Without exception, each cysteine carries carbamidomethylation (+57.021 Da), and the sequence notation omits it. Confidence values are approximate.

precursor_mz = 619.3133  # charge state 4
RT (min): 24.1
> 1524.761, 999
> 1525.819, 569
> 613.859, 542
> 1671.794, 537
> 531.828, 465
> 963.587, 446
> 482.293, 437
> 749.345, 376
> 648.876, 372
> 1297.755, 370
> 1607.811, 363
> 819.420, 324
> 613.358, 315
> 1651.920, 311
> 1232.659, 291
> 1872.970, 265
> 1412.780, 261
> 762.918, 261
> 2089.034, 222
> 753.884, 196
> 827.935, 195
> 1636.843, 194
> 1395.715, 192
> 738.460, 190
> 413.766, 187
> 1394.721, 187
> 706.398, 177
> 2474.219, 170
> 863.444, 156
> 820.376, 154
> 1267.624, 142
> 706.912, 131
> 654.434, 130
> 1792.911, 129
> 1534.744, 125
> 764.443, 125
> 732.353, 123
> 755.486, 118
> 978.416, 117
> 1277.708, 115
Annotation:
413.766 → y7^2
482.293 → y8^2
531.828 → y9^2
613.358 → y10^2
648.876 → y11^2
654.434 → y5
706.398 → y12^2
738.460 → y6-NH3
749.345 → b7
755.486 → y6
819.420 → y14-NH3^2
820.376 → b8
827.935 → y14^2
863.444 → y15^2
963.587 → y8
1525.819 → y13
1636.843 → y14-H2O
1872.970 → y16
2089.034 → y18
2474.219 → p
Candidates, best first:
#1 AEGKSEFAENDAYVHATPLIRR [0.99]
Mass error: -4.4 ppm; Cleavages seen: 13 of 21; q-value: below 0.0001; Protein match: Dihydrolipoyllysine-residue acetyltransferase component of pyruvate dehydrogenase complex (aceF, P06959); Location: 314-335; Neutral mass: 2473.224 Da; Order taken from the database: A1-K4, S5-E6, P18-R22
Likely also present: ALM(ox)EYDESLRSELRK/3 at m/z 619.31, with y10 1232.659, y11 1395.715, y12 1524.761, y13 1671.794

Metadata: The study covers Saccharomyces cerevisiae and Escherichia coli str. K-12 substr. W3110. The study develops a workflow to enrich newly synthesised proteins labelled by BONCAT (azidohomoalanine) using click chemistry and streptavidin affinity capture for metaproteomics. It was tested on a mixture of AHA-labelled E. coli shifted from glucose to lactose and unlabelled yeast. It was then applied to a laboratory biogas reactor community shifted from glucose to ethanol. Experimental condition: extract: newly synthesised protein eluate (amino acid-blocked streptavidin beads). The sample was digested using trypsin. Tandem mass spectra were obtained on Bruker Daltonics timsTOF series.